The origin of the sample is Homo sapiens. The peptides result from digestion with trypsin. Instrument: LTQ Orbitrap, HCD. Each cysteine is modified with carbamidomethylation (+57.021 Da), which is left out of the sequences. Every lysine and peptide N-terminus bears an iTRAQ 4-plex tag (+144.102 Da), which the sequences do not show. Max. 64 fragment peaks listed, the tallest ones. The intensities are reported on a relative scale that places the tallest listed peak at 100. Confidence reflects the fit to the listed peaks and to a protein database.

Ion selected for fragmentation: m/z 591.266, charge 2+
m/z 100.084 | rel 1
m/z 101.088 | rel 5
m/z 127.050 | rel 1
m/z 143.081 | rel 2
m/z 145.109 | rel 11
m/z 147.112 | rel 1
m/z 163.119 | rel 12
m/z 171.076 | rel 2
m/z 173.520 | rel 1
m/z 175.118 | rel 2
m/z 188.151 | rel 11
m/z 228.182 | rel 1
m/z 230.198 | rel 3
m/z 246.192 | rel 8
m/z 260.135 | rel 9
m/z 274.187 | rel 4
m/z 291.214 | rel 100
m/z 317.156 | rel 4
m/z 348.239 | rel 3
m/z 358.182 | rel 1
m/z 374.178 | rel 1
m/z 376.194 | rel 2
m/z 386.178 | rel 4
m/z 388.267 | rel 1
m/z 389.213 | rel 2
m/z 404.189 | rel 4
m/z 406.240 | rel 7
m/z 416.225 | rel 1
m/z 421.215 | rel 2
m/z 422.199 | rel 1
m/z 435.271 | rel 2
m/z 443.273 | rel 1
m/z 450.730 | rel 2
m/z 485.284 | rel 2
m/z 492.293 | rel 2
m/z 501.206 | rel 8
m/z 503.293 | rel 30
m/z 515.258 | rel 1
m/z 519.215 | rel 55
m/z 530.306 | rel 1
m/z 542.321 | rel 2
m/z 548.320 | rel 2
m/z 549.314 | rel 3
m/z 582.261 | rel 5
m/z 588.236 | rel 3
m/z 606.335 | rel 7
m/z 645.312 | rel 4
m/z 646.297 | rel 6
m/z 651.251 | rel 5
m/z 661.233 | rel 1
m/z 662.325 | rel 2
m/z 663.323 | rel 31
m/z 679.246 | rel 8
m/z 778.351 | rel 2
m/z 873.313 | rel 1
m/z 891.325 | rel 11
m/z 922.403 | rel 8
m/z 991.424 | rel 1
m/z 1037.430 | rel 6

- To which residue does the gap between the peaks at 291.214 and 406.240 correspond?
  Observed difference: 115.026. Matching residue: aspartate (D). Residue mass: 115.027.

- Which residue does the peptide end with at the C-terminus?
  It is lysine (K).

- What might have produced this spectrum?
  N(+0.98)GSDCPDK
Assignment confidence: 99%
Competing matches: none

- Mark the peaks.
  291.21 y1, 519.22 b4, 663.32 y4, 503.29 y3, 145.11 cleaved tag, 891.33 b7, 260.14 b1, 922.40 y7, 679.25 b5, 501.21 b4-H2O, 406.24 y2, 646.30 y4-NH3, 582.26 precursor-H2O^2, 651.25 a5, 645.31 y4-H2O, 386.18 b3-H2O, 404.19 b3, 274.19 y1-NH3, 317.16 b2, 376.19 a3, 389.21 y2-NH3, 778.35 y5, 485.28 y3-H2O, 873.31 b7-H2O, 661.23 b5-H2O